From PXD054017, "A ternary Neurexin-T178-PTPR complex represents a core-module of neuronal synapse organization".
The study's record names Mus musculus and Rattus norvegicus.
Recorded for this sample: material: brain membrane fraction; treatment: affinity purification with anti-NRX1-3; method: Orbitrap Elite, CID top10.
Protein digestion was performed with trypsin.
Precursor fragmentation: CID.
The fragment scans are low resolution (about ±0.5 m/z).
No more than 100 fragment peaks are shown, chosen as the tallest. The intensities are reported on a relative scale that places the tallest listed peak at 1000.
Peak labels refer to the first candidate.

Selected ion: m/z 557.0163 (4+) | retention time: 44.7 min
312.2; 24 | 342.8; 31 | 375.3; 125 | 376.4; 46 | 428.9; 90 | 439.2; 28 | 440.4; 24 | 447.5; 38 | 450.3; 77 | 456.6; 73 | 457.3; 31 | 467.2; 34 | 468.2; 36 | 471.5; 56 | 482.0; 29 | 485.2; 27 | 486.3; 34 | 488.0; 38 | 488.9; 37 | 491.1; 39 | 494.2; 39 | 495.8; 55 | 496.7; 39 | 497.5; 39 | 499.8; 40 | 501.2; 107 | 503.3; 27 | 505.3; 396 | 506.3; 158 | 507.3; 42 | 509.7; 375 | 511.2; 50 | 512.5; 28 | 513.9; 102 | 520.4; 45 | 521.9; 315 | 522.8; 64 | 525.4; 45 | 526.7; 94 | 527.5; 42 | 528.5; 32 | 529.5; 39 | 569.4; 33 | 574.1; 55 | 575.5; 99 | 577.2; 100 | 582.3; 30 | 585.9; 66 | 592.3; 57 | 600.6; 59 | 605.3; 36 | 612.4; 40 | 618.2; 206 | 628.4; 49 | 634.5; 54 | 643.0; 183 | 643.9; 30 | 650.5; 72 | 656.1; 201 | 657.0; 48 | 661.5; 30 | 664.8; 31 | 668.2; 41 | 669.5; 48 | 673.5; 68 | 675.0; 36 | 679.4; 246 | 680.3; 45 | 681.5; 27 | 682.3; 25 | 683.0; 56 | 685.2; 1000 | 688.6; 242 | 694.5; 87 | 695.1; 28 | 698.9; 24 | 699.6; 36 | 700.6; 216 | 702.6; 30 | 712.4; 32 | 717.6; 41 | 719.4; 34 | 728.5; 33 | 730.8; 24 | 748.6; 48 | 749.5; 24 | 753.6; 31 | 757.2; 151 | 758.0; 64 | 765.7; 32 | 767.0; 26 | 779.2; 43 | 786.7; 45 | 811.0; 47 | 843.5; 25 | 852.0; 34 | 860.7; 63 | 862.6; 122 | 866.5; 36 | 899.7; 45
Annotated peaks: y_3 = 375.3 | y_5 = 605.3 | y_6 = 719.4 | y_8++ = 521.9 | y_10++ = 643.0 | y_11++ = 700.6 | y_12++ = 757.2 | y_12+++ = 505.3 | y_14++ = 862.6 | y_14+++ = 575.5 | y_15+++ = 618.2 | y_16+++ = 656.1 | b_7 = 712.4 | b_7-H2O = 694.5 | y_7++ or y_10+++ = 428.9 | b_12++ or y_17+++ = 685.2 | y_3 isotope = 376.4
Putative peptide: [Formyl]-GSSNKPLNDNQWHNVMISR (35%); or GSS[Formyl]NKPLNDNQWHNVMISR (20%); or GS[Formyl]SNKPLNDNQWHNVMISR (20%); or GSSNK[Formyl]PLNDNQWHNVMISR (10%)
Neutral mass: 2224.036 Da